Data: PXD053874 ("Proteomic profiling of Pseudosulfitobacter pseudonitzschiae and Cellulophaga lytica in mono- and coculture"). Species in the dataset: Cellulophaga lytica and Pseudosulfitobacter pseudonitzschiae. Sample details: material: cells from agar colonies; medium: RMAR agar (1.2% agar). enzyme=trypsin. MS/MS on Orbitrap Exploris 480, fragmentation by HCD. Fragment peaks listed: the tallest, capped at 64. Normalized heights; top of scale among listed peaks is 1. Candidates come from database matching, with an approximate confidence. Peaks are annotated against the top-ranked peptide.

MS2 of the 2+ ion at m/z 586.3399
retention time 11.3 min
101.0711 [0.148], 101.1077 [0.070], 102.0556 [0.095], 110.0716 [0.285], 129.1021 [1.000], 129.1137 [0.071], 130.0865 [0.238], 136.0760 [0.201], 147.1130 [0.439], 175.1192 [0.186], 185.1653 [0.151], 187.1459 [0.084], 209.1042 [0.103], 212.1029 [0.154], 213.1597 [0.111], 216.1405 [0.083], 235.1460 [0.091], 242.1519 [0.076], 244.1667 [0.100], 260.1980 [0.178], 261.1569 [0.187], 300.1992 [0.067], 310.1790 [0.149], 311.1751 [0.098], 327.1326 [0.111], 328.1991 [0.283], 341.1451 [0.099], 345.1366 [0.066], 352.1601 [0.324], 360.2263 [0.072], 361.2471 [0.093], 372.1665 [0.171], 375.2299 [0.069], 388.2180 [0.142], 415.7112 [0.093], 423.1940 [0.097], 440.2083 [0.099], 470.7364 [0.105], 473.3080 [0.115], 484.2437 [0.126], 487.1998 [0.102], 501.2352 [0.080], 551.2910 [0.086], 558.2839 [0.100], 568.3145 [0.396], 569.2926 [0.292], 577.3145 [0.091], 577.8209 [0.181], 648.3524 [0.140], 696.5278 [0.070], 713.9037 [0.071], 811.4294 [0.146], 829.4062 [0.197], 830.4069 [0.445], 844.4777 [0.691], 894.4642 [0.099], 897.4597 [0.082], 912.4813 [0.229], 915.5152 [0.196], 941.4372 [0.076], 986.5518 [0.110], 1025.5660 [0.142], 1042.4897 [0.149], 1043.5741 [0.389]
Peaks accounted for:
147.1130	y1
260.1980	y2
361.2471	y3
648.3524	y6
844.4777	y8
915.5152	y9
986.5518	y10
1043.5741	y11
328.1991	b4
811.4294	b9
912.4813	b10
1025.5660	b11
129.1021	y1-18
130.0865	y1-17
311.1751	b4-17
894.4642	b10-18
101.1077	a1
577.8209	precursor-17^2+
484.2437	PVTAD internal
Sequence: KGAAPVTADTIK (near certain)
Elemental formula: C51H90N14O17; Calculated mass: 1170.6608 Da; Precursor mass error: +3.8 ppm; Share of listed intensity explained: 44%; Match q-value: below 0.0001; Source protein: RNA methyltransferase, TrmH family, group 3 (Celly_2134, F0REY0); Taxon: Cellulophaga lytica; Precursor neutral mass: 1170.665 Da; Order taken from the database: P5-V6, T7-D9